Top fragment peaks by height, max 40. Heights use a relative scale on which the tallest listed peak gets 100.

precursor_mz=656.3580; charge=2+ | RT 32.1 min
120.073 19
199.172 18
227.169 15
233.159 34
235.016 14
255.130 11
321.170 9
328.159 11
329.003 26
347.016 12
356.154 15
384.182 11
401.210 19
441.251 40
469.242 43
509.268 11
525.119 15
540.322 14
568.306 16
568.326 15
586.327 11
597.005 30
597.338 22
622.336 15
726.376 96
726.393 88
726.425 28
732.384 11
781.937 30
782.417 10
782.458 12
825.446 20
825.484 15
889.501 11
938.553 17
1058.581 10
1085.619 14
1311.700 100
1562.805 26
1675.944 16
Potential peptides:
1. EPFIVPVEPER | 99%
Modified residues: none
Error: +11.0 ppm
Share of listed intensity explained: 37%
Organism: Mus musculus
Annotation:
120.073 19 unassigned
199.172 18 unassigned
227.169 15 unassigned
233.159 34 unassigned
235.016 14 unassigned
255.130 11 unassigned
321.170 9 unassigned
328.159 11 unassigned
329.003 26 unassigned
347.016 12 unassigned
356.154 15 b3-H2O+
384.182 11 y3-NH3+
401.210 19 y3+
441.251 40 unassigned
469.242 43 b4-H2O+
509.268 11 unassigned
525.119 15 unassigned
540.322 14 unassigned
568.306 16 b5-H2O+
568.326 15 unassigned
586.327 11 b5+
597.005 30 unassigned
597.338 22 unassigned
622.336 15 unassigned
726.376 96 y6+
726.393 88 unassigned
726.425 28 unassigned
732.384 11 unassigned
781.937 30 unassigned
782.417 10 unassigned
782.458 12 b7+
825.446 20 y7+
825.484 15 unassigned
889.501 11 unassigned
938.553 17 unassigned
1058.581 10 unassigned
1085.619 14 y9+
1311.700 100 precursor+
1562.805 26 unassigned
1675.944 16 unassigned

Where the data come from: The origin of the sample is Mus musculus. Proteolysis was carried out with trypsin. MS instrument: TripleTOF 5600.